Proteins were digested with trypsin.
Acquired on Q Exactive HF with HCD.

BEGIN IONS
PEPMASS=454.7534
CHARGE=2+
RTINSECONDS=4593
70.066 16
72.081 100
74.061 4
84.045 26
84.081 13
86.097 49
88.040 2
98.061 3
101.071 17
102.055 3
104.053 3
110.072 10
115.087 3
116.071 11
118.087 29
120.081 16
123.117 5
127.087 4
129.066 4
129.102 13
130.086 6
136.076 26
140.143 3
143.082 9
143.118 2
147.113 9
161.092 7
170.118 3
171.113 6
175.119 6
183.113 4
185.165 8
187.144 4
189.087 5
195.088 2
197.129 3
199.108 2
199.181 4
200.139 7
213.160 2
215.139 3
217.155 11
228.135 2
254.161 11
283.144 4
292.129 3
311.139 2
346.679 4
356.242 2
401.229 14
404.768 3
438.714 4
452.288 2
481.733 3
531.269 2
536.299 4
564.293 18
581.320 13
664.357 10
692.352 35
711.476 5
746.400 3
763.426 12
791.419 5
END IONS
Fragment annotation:
118.087  y1
217.155  y2
254.161  b2
401.229  b3
564.293  b4
692.352  b5
346.679  b5++
791.419  b6
536.299  a4
664.357  a5
763.426  a6
200.139  internal QV-CO
228.135  internal QV
283.144  internal FY-CO
292.129  internal YQ
311.139  internal FY
70.066  imm(P)
72.081  imm(V)
84.045  imm(Q-NH3)
101.071  imm(Q)
120.081  imm(F)
136.076  imm(Y)
Ranking:
1) RPFYQVV, probability 90%
Mass error: +0.7 ppm | Share of listed intensity explained: 59% | Bonds covered: 5 of 6 | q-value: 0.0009 | Neutral mass: 907.492 Da | Cleavage: one end was not made by the enzyme | Order taken from the database: R1-P2